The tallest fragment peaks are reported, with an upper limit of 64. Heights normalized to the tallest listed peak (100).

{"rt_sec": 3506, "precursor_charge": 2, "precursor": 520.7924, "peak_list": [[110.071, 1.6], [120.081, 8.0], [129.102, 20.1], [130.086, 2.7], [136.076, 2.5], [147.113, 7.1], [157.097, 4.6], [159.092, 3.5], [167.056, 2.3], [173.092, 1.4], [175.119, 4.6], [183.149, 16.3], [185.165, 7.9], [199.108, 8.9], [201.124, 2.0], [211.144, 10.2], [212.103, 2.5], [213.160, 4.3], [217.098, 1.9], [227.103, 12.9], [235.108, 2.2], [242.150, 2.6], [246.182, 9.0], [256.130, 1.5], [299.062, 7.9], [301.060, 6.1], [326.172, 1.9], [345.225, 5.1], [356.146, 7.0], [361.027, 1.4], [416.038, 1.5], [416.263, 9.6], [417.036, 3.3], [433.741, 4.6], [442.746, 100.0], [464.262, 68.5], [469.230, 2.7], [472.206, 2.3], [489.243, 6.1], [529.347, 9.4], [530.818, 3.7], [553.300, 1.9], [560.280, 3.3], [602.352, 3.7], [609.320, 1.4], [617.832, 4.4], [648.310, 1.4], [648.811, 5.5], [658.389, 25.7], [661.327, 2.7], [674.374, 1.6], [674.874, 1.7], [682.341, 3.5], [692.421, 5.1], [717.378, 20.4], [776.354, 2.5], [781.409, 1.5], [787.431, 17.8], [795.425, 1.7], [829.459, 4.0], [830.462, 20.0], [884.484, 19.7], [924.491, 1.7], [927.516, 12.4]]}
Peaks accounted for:
129.102 → a2
157.097 → b2
175.119 → y1
199.108 → PE-CO internal
227.103 → PE internal
242.150 → LAG internal
326.172 → VPE internal
345.225 → y3
356.146 → PEE internal
416.263 → y4
433.741 → y8-H2O++
442.746 → y8++
469.230 → PEEL internal
529.347 → y5
658.389 → y6
787.431 → y7
884.484 → y8
Interpretation: GVPEELAGLR, probability 0.99
PTMs: none; Monoisotopic mass: 1039.5662 Da; Cleavages seen: 7 of 9; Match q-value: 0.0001; Measured neutral mass: 1039.570 Da; Stretches of unproven order: G1-V2, G8-L9
Looks chimeric with: IKLQIWDTAGQER, 3+, precursor 519.95. Ions: y4 489.243, y5 560.280, y6 661.327, y7 776.354

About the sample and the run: Organism: Cricetulus griseus. Recorded for this sample: strain: CHO-K1GS (non-antibody producing); material: cell pellet; medium: CD FortiCHO with 4 mM L-glutamine; treatment: cycloheximide before harvest; dose: 100 µg/ml for 5 min; time: 96 h (exponential phase). The enzyme used for digestion was trypsin. The mass spectrometer used was Orbitrap Eclipse, with HCD as the fragmentation method.